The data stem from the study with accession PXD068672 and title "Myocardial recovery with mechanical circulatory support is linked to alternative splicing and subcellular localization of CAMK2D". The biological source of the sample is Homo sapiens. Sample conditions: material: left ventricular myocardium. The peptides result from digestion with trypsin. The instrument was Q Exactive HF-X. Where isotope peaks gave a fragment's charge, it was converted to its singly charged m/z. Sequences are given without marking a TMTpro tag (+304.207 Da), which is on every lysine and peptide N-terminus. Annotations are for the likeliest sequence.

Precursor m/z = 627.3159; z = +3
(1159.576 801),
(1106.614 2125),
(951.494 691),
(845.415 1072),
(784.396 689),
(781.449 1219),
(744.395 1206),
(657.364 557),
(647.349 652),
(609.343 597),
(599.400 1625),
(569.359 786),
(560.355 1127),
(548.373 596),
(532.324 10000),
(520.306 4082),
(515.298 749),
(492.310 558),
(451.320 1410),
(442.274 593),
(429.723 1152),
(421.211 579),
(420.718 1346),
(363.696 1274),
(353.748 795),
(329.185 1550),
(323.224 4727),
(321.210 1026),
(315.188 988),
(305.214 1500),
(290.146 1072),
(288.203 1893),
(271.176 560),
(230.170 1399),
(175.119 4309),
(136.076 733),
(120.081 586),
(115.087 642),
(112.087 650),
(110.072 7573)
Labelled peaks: 175.119 [y1 +R], 288.203 [y2 +I], 532.324 [y4 +PF], 647.349 [y5 +D], 520.306 [b2 +TN], 657.364 [b3 +H], 329.185 [b3++], 744.395 [b4 +S], 429.723 [b5++ +N], 271.176 [y2-NH3], 515.298 [y4-NH3], 845.415 [y7-CH4SO], 1159.576 [y10-CH4SO], 363.696 [b4-H2O++], 420.718 [b5-H2O++], 421.211 [b5-NH3++], 492.310 [a2], 110.072 [immonium H], 112.087 [immonium R-NH3], 120.081 [immonium F], 305.214 [tag ion]
Hits: {"TNHSNIM[+15.9949]DDPFIR": 0.99}
Elemental formula: C74[13C]7H127N21[15N]2O26S | Cleavages seen: 8 of 12 | Source protein: COP9 signalosome complex subunit 2 (COPS2, P61201) | Location: 332-344 | Precursor neutral mass: 1878.926 Da